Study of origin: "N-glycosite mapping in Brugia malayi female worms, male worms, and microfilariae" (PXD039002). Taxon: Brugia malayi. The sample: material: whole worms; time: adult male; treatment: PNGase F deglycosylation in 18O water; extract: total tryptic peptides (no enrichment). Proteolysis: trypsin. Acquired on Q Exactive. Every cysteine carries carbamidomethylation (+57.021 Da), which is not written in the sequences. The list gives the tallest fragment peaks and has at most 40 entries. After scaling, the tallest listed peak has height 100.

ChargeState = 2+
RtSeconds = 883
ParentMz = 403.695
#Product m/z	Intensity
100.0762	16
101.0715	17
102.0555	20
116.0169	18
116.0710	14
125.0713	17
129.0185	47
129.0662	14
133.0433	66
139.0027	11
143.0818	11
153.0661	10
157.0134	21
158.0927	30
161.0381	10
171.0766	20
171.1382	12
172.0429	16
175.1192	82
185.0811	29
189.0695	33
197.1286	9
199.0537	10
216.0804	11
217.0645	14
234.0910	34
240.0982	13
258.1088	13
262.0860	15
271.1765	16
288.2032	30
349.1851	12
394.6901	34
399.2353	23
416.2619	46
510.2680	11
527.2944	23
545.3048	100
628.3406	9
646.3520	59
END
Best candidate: TAGECIR
Match confidence: 55%
Measured neutral mass: 805.375 Da
Marked peaks: 102.0555 imm(E), 133.0433 imm(C(cam)), 158.0927 y1-NH3, 175.1192 y1, 271.1765 y2-NH3, 288.2032 y2, 394.6901 precursor-H2O++